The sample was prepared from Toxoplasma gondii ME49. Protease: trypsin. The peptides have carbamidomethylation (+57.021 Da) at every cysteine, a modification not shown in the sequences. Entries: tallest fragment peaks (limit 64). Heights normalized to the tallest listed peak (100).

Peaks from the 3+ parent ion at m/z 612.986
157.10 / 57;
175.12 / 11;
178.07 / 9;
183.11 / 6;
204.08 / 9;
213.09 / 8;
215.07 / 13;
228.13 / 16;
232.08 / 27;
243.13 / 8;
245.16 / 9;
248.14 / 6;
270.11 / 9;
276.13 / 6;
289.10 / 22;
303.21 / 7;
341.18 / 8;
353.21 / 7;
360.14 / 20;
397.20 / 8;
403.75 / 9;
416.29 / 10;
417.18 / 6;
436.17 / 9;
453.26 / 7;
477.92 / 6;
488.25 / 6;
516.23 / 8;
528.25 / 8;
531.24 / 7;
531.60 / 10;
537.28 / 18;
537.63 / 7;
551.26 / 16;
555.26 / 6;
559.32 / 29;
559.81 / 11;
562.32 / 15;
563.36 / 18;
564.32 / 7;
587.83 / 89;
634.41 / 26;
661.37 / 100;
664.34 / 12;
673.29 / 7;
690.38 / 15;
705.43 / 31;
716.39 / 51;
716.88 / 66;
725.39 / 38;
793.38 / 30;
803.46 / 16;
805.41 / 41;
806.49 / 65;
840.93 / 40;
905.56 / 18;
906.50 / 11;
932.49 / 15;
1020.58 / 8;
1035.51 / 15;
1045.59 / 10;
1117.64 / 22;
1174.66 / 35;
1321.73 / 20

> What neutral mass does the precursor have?
The calculation (m/z − 1.00728) × 3 returns 1835.936 Da.

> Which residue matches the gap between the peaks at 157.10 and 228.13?
The separation is 71.03, consistent with alanine (A) at residue mass 71.04.

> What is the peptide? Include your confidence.
GVACQFGPDVTAAFLKR
How sure: secure, 99%

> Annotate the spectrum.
{"y12²⁺": 661.37, "y11²⁺": 587.83, "y13-NH3²⁺": 716.88, "y7": 806.49, "b2": 157.10, "y13-H2O²⁺": 716.39, "y14²⁺": 805.41, "y15²⁺": 840.93, "y13²⁺": 725.39, "y11": 1174.66, "y10²⁺": 559.32, "int(AC)": 232.08, "y5": 634.41, "int(CQ)": 289.10, "y10": 1117.64, "int(ACQ)": 360.14, "y12": 1321.73, "y8": 905.56, "y14³⁺": 537.28, "y4": 563.36, "b3": 228.13, "y1": 175.12, "int(GPD)": 270.11, "int(AC-CO)": 204.08, "y7²⁺": 403.75, "int(CQF)": 436.17, "y9": 1020.58, "b5": 516.23, "y2": 303.21, "int(FGPD)": 417.18}